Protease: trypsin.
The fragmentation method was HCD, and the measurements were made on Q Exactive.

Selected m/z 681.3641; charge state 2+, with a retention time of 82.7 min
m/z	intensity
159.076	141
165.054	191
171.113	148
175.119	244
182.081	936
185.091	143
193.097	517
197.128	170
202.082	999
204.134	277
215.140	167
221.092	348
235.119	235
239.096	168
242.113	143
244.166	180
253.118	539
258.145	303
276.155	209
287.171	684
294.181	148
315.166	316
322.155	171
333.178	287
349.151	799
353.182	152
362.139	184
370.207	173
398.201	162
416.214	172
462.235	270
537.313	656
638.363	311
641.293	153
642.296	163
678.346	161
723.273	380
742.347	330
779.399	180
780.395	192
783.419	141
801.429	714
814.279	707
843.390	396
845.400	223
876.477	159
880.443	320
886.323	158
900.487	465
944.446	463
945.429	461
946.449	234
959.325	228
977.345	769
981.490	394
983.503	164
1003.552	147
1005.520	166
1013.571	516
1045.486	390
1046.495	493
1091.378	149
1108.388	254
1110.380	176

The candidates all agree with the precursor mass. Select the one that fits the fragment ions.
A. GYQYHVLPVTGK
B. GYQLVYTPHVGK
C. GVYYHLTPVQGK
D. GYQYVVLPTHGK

Result: B, GYQLVYTPHVGK.

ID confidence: 99%
Peak labels: 349.151 b3; 801.429 y7; 537.313 y5; 193.097 a2; 1013.571 y9; 900.487 y8; 221.092 b2; 638.363 y6; 204.134 y2; 462.235 b4; 783.419 y7-18
Likely interfering peptide: SGGLTTTTAEM[Oxidation]FK, charge 2, m/z 680.33; its peaks: 202.082 b3; 294.181 y2; 315.166 b4; 416.214 b5; 641.293 y5; 742.347 y6; 843.390 y7; 1045.486 y9